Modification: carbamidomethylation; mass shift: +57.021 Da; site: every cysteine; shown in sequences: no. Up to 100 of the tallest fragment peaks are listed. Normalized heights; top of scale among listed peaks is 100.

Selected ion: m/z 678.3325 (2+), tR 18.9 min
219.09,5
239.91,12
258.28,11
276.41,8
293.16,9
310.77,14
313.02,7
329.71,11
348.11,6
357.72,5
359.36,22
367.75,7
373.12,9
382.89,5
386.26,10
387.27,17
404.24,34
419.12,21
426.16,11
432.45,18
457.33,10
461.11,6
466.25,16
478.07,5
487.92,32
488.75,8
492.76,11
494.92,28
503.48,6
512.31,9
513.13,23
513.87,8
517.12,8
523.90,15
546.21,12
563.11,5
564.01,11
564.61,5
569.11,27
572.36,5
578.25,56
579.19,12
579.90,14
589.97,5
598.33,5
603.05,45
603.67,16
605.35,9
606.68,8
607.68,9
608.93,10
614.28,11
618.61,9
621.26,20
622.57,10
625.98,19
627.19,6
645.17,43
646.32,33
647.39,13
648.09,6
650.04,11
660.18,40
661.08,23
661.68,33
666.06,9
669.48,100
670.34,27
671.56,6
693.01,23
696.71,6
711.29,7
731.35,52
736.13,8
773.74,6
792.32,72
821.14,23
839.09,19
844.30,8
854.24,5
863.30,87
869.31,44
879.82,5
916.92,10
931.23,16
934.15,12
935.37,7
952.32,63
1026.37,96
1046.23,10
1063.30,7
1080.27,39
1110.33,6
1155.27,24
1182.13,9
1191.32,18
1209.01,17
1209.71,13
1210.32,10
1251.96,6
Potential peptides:
1) LSEYAM[Oxidation]QLQEK (0.99)
PTMs: oxidation on M6
Chemical formula: C58H94N14O21S
Calculated mass: 1354.6439 Da
Mass error: +4.8 ppm
Bond coverage: 8 of 10
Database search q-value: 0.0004
Protein: Small ribosomal subunit protein uS4 (rpsD, A0A2T5IR70)
Residues the ladder does not order: L1-S2, E10-K11
Labelled peaks: 404.24 (y3), 517.12 (y4), 645.17 (y5), 792.32 (y6), 863.30 (y7), 1026.37 (y8), 513.87 (y8++), 1155.27 (y9), 578.25 (y9++), 564.01 (b5), 711.29 (b6), 839.09 (b7), 952.32 (b8), 1080.27 (b9), 546.21 (b5-H2O), 821.14 (b7-H2O), 1063.30 (b9-NH3), 669.48 (p-H2O++)

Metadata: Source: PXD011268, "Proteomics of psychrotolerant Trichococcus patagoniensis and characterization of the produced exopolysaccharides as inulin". This one is from Trichococcus patagoniensis. Recorded for this sample: strain: DSM 18806T; material: cells; treatment: growth at 0 °C; extract: French press lysate, in-gel tryptic digest; fraction: gel slice c. The enzyme used for digestion was trypsin. Run on LTQ Orbitrap, fragmented with CID. Fragment masses are of low resolution, good to about 0.5 m/z.